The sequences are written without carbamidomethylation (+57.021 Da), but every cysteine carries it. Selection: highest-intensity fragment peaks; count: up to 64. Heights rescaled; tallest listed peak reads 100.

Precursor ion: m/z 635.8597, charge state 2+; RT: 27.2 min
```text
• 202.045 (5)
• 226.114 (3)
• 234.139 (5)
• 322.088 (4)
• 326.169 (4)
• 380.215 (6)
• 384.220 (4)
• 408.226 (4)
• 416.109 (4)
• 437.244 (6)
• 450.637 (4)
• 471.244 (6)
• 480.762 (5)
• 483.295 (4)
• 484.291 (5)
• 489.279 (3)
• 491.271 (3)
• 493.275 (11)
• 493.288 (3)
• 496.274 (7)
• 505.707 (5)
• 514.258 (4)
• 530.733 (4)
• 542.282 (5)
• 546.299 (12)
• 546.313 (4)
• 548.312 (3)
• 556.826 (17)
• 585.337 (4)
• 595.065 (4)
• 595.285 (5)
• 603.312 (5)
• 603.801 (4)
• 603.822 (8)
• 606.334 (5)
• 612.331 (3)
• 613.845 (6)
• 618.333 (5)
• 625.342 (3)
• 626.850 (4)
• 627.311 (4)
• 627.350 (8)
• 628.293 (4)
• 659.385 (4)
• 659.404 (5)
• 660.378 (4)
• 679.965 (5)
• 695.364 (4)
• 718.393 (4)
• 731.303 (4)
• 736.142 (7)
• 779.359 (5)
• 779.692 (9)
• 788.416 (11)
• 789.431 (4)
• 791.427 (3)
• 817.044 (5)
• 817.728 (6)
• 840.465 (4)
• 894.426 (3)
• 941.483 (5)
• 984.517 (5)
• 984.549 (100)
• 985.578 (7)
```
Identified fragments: y5 at 489.279; y6 at 546.299; y7 at 659.385; y10 at 984.549; y11++ at 556.826; y12++ at 585.337; b5 at 483.295; b6 at 612.331; y11-NH3++ at 548.312; precursor-H2O++ at 626.850; precursor-NH3++ at 627.350; int. PVE at 326.169; int. PVEIG at 496.274
Ranking:
#1 TGKPVEIGGSLGR (very high)
Formula: C54H95N17O18
Monoisotopic mass: 1269.7041 Da
Precursor error: +0.6 ppm
Share of listed intensity explained: 41%
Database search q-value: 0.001
Neutral mass: 1269.705 Da

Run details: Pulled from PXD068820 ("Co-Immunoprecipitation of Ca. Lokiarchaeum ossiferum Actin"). Taxon: Candidatus Lokiarchaeum ossiferum. Experimental condition: material: formaldehyde-crosslinked cell lysate; treatment: IgG beads (control); extract: immunoprecipitation, on-bead digest. Protease for the digest: trypsin. Mass spectrometer: timsTOF HT.